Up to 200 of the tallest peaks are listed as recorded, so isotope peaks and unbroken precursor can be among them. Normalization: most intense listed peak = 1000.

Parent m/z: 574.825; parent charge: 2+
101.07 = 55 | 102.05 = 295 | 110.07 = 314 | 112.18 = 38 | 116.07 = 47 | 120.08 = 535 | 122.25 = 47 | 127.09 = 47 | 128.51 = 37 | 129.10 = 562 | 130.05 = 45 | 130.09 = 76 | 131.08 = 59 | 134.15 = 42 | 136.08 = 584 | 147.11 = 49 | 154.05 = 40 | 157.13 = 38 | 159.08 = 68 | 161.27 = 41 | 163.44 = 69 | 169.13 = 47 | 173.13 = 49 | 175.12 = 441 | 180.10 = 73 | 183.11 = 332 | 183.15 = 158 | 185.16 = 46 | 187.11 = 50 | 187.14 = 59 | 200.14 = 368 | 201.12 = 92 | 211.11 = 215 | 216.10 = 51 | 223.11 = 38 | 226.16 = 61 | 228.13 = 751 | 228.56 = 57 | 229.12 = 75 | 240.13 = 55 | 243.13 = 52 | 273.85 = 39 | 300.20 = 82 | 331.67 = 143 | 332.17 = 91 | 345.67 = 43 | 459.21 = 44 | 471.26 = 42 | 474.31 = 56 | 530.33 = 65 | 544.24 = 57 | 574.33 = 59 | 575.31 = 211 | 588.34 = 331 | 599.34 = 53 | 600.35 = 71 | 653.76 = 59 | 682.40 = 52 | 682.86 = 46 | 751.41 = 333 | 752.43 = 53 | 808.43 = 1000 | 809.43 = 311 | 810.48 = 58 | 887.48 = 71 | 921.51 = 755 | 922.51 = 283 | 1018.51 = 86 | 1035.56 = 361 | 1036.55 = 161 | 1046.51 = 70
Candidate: INLGYNSLVR (secure, 99%)
Elemental formula: C51H85N15O15
Source protein: Immunoglobulin superfamily member 10 (IGSF10, A0A8D0QV45)
Protein positions: 178-187
Measured neutral mass: 1147.635 Da
Order not fixed by the main ion series: S7-V9
Interpreted peaks: 136.08 (imm. Y), 173.13 (internal-SL-CO), 175.12 (y1), 183.11 (internal-SL-H2O), 200.14 (a2), 201.12 (internal-SL), 211.11 (b2-NH3), 228.13 (b2), 474.31 (y4), 588.34 (y5), 751.41 (y6), 808.43 (y7), 809.43 (y7 M+1), 921.51 (y8), 922.51 (y8 M+1), 1035.56 (y9)

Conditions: Sample: Sus scrofa domesticus. Recorded for this sample: strain: primary endometrial cells; material: extracellular vesicles from cell culture medium; medium: DMEM without fetal bovine serum. Proteolysis: trypsin. Acquisition instrument: Q Exactive.